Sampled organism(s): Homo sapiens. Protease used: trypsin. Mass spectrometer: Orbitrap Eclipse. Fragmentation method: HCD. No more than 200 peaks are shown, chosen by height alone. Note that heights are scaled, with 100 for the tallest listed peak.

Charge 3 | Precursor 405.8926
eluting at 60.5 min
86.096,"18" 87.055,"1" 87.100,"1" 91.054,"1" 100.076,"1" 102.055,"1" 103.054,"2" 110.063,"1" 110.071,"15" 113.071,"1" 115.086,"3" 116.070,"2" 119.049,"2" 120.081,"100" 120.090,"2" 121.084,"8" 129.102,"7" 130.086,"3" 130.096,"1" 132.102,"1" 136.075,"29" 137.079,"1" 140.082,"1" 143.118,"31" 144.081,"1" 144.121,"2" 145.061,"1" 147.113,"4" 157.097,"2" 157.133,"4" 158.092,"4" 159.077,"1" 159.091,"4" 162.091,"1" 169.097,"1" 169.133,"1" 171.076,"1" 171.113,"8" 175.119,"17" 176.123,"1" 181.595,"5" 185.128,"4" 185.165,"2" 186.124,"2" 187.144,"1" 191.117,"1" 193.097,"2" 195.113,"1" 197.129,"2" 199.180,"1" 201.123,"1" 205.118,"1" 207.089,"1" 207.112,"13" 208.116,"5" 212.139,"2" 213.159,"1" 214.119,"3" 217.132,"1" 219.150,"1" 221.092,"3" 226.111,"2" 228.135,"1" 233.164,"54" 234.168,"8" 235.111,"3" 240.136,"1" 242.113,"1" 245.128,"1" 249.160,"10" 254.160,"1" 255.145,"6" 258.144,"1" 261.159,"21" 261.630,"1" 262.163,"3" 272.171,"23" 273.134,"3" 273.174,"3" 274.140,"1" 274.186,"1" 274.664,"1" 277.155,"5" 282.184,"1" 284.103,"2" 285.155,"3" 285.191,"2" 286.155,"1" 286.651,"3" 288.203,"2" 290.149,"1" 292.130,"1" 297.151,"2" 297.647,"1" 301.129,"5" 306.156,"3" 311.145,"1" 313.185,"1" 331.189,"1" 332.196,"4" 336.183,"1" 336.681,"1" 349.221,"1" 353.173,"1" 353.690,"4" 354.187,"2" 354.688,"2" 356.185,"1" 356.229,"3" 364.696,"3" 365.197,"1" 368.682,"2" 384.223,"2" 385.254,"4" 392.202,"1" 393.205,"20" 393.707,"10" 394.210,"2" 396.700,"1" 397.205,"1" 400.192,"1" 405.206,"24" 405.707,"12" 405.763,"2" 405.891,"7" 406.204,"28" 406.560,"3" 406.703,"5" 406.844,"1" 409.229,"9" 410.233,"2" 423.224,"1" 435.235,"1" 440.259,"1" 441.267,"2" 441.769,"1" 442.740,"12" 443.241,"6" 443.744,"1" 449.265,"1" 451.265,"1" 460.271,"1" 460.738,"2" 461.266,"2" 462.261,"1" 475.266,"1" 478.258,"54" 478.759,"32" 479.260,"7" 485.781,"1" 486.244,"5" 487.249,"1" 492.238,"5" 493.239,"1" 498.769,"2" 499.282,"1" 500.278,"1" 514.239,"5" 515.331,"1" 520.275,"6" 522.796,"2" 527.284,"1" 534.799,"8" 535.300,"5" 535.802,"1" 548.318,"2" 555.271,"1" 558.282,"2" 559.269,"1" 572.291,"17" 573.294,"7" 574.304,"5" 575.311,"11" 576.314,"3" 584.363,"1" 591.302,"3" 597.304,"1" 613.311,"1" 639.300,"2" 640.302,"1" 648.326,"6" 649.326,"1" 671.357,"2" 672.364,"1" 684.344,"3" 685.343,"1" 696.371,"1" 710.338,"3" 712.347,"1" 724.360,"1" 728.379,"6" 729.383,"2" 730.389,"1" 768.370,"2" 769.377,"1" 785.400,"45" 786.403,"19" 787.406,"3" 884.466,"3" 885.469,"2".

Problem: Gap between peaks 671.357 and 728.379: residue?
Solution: The gap amounts to 57.022; the matching residue is glycine (G) at residue mass 57.021.

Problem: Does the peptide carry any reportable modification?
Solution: Modifications to report: none.

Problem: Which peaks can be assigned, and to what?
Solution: L/I immonium 86.096, L/I immonium isotope 87.100, H immonium 110.071, F immonium 120.081, F immonium isotope 121.084, VG-CO internal 129.102, Y immonium 136.075, Y immonium isotope 137.079, AV-CO internal 143.118, AV-CO internal isotope 144.121, VG internal 157.097, LA-CO internal 157.133, y1-NH3 158.092, AV internal 171.113, y1 175.119, y1 isotope 176.123, LA internal 185.128, y3^2 205.118, VGG internal 214.119, AVG internal 228.135, a2 233.164, a2 isotope 234.168, y2-H2O 254.160, y2-NH3 255.145, b2 261.159, b2 isotope 262.163, y2 272.171, YH-CO internal 273.134, y2 isotope 273.174, YH-CO internal isotope 274.140, AVGG internal 285.155, AVGG internal isotope 286.155, y4^2 286.651, YH internal 301.129, VGGV internal 313.185, b3 332.196, y5^2 336.183, y6-NH3^2 356.185, y6^2 364.696, y6^2 isotope 365.197, y3-NH3 392.202, y7^2 393.205, y7^2 isotope 393.707, y7^2 2nd isotope 394.210, precursor^3 405.891, y3 409.229, y3 isotope 410.233, y8^2 442.740, y8^2 isotope 443.241, y8^2 2nd isotope 443.744, y9^2 478.258, y9^2 isotope 478.759, y9^2 2nd isotope 479.260, y10^2 534.799, y10^2 isotope 535.300, y10^2 2nd isotope 535.802, y4-NH3 555.271, y4 572.291, y4 isotope 573.294, y5 671.357, y5 isotope 672.364, y6 728.379, y6 isotope 729.383, y6 2nd isotope 730.389, y7-NH3 768.370, y7-NH3 isotope 769.377, y7 785.400, y7 isotope 786.403, y7 2nd isotope 787.406, y8 884.466, y8 isotope 885.469

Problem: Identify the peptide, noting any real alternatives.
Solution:
1. FLAVGGVYHPR	very high